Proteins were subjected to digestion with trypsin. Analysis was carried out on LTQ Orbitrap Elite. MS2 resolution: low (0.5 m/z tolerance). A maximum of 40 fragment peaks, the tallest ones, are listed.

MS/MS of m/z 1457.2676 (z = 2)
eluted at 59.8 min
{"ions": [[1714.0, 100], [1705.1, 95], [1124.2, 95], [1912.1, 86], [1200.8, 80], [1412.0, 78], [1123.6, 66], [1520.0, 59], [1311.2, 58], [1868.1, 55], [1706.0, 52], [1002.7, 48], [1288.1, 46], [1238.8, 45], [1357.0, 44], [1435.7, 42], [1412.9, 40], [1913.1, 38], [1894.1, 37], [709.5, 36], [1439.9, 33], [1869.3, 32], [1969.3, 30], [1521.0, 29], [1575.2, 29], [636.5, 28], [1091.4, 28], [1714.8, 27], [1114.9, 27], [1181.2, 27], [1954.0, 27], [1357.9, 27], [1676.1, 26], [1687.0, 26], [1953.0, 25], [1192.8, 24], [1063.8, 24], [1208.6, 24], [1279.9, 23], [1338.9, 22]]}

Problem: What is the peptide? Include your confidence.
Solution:
1) ILIVNDYNTYGQYRPTPGVLQVDFK (confidence 90%)

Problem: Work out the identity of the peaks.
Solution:
b14	1714.0
y15	1705.1
b16	1912.1
y11	1200.8
y19++	1123.6
y13	1520.0
y16	1868.1
y15 isotope	1706.0
y9	1002.7
y22++	1288.1
y12	1357.0
b16 isotope	1913.1
b16-H2O	1894.1
y16 isotope	1869.3
y17	1969.3
y13 isotope	1521.0
y5	636.5
b14 isotope	1714.8
y19-H2O++	1114.9
y20++	1181.2
y12 isotope	1357.9
y15-H2O	1687.0
b10-NH3	1192.8
y12-H2O	1338.9

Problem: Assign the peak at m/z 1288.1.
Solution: That's y22++ at m/z 1288.1, in other words the last 22 residues (VNDYNTYGQYRPTPGVLQVDFK), charge 2+.